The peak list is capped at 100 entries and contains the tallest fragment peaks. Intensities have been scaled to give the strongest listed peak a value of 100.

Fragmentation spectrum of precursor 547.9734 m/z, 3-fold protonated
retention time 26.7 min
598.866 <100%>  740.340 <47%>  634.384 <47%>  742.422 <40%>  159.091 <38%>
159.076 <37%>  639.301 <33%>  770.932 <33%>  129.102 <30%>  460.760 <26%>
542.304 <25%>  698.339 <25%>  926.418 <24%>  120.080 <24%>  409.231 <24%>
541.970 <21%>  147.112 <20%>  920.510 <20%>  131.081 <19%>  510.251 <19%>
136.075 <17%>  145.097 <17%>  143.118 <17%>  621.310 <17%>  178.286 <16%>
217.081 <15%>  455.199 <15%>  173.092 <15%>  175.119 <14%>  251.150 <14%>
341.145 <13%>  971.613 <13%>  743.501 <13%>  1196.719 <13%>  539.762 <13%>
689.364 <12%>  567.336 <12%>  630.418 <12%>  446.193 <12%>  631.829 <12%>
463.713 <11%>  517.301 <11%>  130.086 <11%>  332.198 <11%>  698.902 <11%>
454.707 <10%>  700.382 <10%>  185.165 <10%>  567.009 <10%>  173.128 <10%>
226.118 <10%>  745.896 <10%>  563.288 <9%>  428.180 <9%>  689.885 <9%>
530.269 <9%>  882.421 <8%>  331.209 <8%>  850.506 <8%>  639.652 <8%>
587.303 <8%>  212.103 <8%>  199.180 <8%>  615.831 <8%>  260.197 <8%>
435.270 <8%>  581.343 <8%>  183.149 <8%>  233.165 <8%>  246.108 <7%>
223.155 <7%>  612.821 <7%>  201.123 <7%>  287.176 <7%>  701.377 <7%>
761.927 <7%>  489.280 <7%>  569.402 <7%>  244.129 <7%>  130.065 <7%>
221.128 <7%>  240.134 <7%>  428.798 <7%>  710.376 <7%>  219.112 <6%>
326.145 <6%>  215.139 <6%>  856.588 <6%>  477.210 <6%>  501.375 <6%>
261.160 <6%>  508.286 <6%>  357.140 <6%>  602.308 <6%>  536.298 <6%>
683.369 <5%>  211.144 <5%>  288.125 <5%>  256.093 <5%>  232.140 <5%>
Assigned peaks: 147.112: y1 +K, 260.197: y2 +I, 501.375: y4 +KL, 630.418: y5 +E, 743.501: y6 +L, 856.588: y7 +L, 428.798: y7 2+, 971.613: y8 +D, 1196.719: y10 +PQ, 598.866: y10 2+, 634.384: y11 2+ +A, 698.902: y12 2+ +E, 742.422: y13 2+ +S, 770.932: y14 2+ +G, 159.076: b2 +TG, 246.108: b3 +S, 129.102: y1-H2O, 130.086: y1-NH3, 761.927: y14-H2O 2+, 357.140: b4-H2O, 428.180: b5-H2O, 131.081: a2, 541.970: precursor-H2O 3+, 341.145: int PQD, 542.304: precursor-H2O 3+ isotope
Call: TGSEAPQDLLEKLIK, confident, 99%
Explained intensity: 37%
Bonds covered: 12 of 14
Species: Mus musculus

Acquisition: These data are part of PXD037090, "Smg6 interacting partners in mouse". This sample is of Mus musculus origin. Digestion of the proteins employed trypsin. Instrument: LTQ Orbitrap Elite; fragmentation: HCD.